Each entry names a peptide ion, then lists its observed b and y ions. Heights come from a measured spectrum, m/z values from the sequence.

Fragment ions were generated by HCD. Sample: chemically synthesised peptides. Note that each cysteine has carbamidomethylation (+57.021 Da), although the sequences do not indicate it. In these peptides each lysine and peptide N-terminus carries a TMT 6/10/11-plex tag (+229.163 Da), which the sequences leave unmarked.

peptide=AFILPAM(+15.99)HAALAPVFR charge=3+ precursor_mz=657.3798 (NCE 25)
175.119 8 y1
301.207 3 b1
322.187 1 y2
448.276 3 b2
491.285 38 y9^2
518.309 25 y4
561.360 14 b3
563.818 55 b8^2
564.803 18 y10^2
589.346 33 y5
599.336 93 b9^2
634.855 50 b10^2
648.848 27 y12^2
674.444 54 b4
691.397 27 b11^2
702.430 35 y6
705.390 3 y13^2
726.915 22 b12^2
773.467 100 y7
824.976 4 b14^2
835.466 2 y15^2
842.534 22 b6
844.504 55 y8
898.510 2 b15^2
981.563 22 y9
989.569 31 b7
1128.598 2 y10
1199.635 2 y11
1296.688 2 y12

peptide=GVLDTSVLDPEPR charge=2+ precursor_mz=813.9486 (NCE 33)
175.119 2 y1
272.172 35 y2
287.192 2 b1
386.260 5 b2
498.267 100 y4
499.344 4 b3
614.371 13 b4
715.419 2 b5
802.451 4 b6
901.519 4 b7
1013.526 3 y9
1014.603 3 b8
1129.630 36 b9
1241.637 1 y11
1355.726 2 b11

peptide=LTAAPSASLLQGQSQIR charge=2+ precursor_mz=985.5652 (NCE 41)
175.119 40 y1
288.203 8 y2
343.254 78 b1
416.262 4 y3
444.302 100 b2
503.294 9 y4
515.339 93 b3
586.376 66 b4
631.352 4 y5
683.429 2 b5
688.374 13 y6
770.461 7 b6
816.432 9 y7
841.498 7 b7
928.530 13 b8
929.516 10 y8
1041.614 6 b9
1042.600 6 y9
1129.632 6 y10
1154.698 2 b10
1200.670 4 y11
1287.702 5 y12
1384.754 27 y13
1455.791 7 y14
1526.828 6 y15
1627.876 7 y16

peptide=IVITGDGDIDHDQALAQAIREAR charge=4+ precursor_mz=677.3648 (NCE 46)
175.119 35 y1
246.156 48 y2
266.154 2 y4^2
343.254 81 b1
375.199 8 y3
422.243 2 y7^2
442.323 100 b2
457.762 4 y8^2
493.599 3 y13^3
549.823 7 y10^2
555.407 50 b3
613.852 37 y11^2
656.454 13 b4
671.365 19 y12^2
713.476 8 b5
739.895 17 y13^2
740.878 10 b12^2
804.907 4 b13^2
828.503 12 b6
843.480 2 y7
885.524 5 b7
914.517 5 y8
939.974 3 y17^2
1000.551 19 b8
1113.635 2 b9
1228.662 5 b10

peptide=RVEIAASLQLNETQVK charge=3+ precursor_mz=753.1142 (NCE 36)
302.205 1 y3^2
307.695 4 b3^2
364.237 1 b4^2
376.276 66 y1
386.271 3 b1
399.755 6 b5^2
435.274 8 b6^2
475.344 41 y2
478.790 35 b7^2
485.340 3 b2
535.332 27 b8^2
599.361 100 b9^2
603.403 31 y3
614.382 4 b3
655.903 21 b10^2
704.450 48 y4
712.925 25 b11^2
727.466 4 b4
777.446 18 b12^2
798.503 6 b5
827.970 7 b13^2
833.493 21 y5
869.541 10 b6
891.999 6 b14^2
947.536 38 y6
956.573 23 b7
1060.620 18 y7
1069.657 25 b8
1188.679 6 y8
1197.715 27 b9
1310.799 6 b10
1424.842 3 b11
1553.885 1 b12

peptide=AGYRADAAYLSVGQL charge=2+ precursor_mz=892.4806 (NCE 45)
132.102 33 y1
260.160 5 y2
301.207 60 b1
358.229 47 b2
467.751 60 b7^2
503.269 81 b8^2
521.292 53 b3
584.801 91 b9^2
641.343 28 b10^2
677.393 16 b4
684.859 16 b11^2
748.430 14 b5
863.457 100 b6
934.494 26 b7
1005.531 33 b8
1168.595 33 b9
1281.679 5 b10

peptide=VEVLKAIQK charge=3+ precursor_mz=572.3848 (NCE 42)
329.239 62 b1
376.276 90 y1
458.281 100 b2
504.334 86 y2
514.349 52 b5^2
523.360 24 y5^2
549.868 57 b6^2
557.350 71 b3
579.902 24 y6^2
606.410 33 b7^2
617.418 48 y3
629.437 29 y7^2
670.434 71 b4
688.456 71 y4
693.958 43 y8^2
1027.692 10 b5
1045.713 5 y5
1386.908 5 y8

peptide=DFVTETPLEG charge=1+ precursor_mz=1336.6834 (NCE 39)
345.197 100 b1
415.219 4 y4
492.266 61 b2
591.334 36 b3
692.382 24 b4
821.424 25 b5
922.472 7 b6

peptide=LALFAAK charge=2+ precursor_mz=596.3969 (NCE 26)
343.254 87 b1
376.276 33 y1
414.291 71 b2
447.313 39 y2
518.350 67 y3
527.375 94 b3
665.418 97 y4
674.444 56 b4
745.481 36 b5
778.502 63 y5
816.518 27 b6
849.540 100 y6

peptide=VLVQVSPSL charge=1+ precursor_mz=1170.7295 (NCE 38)
219.134 3 y2
316.187 8 y3
329.239 78 b1
403.219 3 y4
442.323 100 b2
541.391 71 b3
669.450 87 b4
768.518 18 b5
855.550 9 b6

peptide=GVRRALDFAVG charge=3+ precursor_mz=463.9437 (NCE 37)
175.108 7 y2
349.735 1 b4^2
385.253 1 b5^2
441.795 4 b6^2
499.309 100 b7^2
572.843 35 b8^2
608.362 19 b9^2

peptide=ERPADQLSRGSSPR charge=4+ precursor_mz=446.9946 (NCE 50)
175.119 64 y1
252.132 2 y5^2
258.161 13 b2^2
272.172 29 y2
330.183 3 y6^2
342.206 6 b4^2
359.213 38 b1
373.699 4 y7^2
399.719 100 b5^2
446.236 10 y4
463.748 19 b6^2
494.270 9 y9^2
503.257 40 y5
551.784 3 y10^2
563.806 2 b8^2
587.302 4 y11^2
635.829 3 y12^2
683.404 2 b4
798.431 11 b5
926.489 4 b6